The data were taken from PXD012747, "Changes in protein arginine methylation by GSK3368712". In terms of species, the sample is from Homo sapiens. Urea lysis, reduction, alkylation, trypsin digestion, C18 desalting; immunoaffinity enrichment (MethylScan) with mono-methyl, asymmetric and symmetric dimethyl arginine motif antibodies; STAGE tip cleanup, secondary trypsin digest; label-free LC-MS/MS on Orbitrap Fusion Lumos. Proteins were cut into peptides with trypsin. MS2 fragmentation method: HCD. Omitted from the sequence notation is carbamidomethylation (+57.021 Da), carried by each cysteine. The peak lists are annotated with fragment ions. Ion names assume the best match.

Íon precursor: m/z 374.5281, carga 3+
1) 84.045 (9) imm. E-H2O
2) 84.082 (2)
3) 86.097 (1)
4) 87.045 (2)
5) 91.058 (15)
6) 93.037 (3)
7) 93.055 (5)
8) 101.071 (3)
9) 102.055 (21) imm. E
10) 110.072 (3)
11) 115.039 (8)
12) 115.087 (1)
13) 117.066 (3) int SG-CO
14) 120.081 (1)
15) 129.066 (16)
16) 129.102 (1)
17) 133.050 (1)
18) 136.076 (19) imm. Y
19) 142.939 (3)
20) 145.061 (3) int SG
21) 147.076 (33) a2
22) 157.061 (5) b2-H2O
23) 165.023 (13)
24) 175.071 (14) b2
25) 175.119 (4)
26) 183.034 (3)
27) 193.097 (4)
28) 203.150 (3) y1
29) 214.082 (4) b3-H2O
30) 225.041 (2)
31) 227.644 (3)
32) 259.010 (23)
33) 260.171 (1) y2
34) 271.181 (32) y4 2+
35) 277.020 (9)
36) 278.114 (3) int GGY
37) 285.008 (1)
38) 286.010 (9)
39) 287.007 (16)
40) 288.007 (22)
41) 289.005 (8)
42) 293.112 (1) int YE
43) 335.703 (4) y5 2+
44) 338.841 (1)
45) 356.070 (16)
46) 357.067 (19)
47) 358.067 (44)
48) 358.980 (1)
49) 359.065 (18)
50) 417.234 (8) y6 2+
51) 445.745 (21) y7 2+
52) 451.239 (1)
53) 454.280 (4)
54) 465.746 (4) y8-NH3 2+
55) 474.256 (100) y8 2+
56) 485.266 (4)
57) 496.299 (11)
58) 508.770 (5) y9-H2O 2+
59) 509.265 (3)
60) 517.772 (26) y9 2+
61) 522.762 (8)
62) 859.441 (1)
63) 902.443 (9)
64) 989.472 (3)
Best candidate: SSGGYEPR(+28.03)GR(+28.03) - probable
Modified residues: dimethylation on R8 and dimethylation on R10; Formula: C47H76N16O16; Theoretical neutral mass: 1120.5625 Da; Error: -0.0 ppm; Explained intensity: 49%; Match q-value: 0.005; Species: Homo sapiens